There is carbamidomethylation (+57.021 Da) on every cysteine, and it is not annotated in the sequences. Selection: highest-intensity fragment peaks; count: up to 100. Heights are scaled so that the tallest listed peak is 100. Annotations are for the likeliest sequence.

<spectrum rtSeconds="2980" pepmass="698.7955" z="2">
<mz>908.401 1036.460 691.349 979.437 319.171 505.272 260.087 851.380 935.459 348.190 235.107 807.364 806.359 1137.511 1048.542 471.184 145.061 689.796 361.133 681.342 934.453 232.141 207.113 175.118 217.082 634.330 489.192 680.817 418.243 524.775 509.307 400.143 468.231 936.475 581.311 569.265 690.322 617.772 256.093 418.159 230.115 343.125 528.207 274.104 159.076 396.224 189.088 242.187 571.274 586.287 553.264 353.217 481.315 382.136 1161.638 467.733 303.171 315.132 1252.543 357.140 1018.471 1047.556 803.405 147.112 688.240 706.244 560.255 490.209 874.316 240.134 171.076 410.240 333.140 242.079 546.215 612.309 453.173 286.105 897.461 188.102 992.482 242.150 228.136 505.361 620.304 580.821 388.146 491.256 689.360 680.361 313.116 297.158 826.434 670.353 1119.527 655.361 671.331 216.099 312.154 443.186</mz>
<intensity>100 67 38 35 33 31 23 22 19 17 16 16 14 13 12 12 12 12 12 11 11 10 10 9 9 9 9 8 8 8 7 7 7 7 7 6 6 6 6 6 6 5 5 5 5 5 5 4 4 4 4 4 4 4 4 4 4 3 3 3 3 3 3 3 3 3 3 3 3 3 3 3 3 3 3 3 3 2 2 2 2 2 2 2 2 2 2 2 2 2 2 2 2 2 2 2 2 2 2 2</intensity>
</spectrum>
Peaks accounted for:
175.118  y1 +R
232.141  y2 +G
319.171  y3 +S
418.243  y4 +V
505.272  y5 +S
691.349  y6 +W
851.380  y7 +C
908.401  y8 +G
979.437  y9 +A
1036.460  y10 +G
1137.511  y11 +T
1252.543  y12 +D
145.061  b2 +SG
260.087  b3 +D
361.133  b4 +T
418.159  b5 +G
489.192  b6 +A
546.215  b7 +G
706.244  b8 +C
560.255  y11-18(2+)
617.772  y12-18(2+)
242.079  b3-18
343.125  b4-18
400.143  b5-18
471.184  b6-18
528.207  b7-18
688.240  b8-18
874.316  b9-18
333.140  a4
689.796  p-18(2+)
159.076  internal-TG
189.088  internal-DT-28
217.082  internal-DT
230.115  internal-TGA
256.093  internal-GDT-18
274.104  internal-GDT
Hits:
* SGDTGAGCWSVSGR (firm, 99%)
Mods: only the fixed ones; Calculated mass: 1395.5837 Da; Precursor mass error: -5.2 ppm; Explained intensity: 62%; Cleavages seen: 12 of 13; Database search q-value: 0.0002; Observed mass: 1395.576 Da; Specificity: one end was not made by the enzyme; Order not shown by the fragments: S1-G2

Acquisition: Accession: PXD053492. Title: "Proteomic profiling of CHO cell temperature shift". This one is from Cricetulus griseus. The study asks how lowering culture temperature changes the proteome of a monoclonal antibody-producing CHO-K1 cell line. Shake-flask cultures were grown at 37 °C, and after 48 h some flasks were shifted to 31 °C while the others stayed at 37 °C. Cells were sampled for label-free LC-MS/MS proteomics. Experimental condition: strain: CHO-K1 (monoclonal antibody producing); material: cells; medium: SFM-II; treatment: 37 °C (no shift). Digested with trypsin. Instrument used: Orbitrap Eclipse. Fragmentation used: HCD.